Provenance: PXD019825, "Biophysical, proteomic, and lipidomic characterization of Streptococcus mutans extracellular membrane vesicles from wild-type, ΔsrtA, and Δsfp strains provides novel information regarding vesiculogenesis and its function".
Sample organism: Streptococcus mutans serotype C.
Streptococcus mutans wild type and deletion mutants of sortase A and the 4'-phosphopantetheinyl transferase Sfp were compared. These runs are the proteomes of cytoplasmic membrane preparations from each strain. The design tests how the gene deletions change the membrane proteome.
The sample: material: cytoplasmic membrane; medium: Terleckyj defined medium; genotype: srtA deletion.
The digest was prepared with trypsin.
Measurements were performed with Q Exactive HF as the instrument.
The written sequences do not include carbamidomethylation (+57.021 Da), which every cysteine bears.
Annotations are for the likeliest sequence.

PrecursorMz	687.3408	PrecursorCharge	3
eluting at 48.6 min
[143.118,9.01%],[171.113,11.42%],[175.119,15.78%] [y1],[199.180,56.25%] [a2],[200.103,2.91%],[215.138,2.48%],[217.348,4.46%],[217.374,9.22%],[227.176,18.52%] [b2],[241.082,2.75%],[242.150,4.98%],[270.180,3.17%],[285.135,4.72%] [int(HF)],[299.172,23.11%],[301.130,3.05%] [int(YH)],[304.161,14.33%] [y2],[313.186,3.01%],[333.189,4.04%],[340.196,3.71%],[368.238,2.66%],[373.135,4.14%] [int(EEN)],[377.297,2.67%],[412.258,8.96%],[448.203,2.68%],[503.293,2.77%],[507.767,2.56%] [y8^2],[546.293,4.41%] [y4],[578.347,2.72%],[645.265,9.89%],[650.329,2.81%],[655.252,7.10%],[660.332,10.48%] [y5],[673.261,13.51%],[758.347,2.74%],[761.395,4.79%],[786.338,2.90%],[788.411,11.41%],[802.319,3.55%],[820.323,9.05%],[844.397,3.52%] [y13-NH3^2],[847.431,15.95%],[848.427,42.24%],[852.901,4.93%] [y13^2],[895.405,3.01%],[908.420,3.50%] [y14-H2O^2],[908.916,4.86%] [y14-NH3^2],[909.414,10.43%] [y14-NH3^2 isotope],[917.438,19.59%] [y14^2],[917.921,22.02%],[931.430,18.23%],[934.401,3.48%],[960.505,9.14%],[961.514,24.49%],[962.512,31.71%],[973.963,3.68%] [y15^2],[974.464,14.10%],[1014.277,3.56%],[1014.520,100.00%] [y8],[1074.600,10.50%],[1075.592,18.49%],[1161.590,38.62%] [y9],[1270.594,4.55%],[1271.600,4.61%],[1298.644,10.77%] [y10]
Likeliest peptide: LLEENYHFPEKNIEER [0.99]
Monoisotopic mass: 2059.0011 Da; Precursor mass error: -0.2 ppm; Source protein: Septation ring formation regulator EzrA (ezrA, Q8DTQ3); Location: 245-260; Precursor neutral mass: 2059.001 Da; Order not fixed by the main ion series: E4-Y6, P9-K11, I13-E14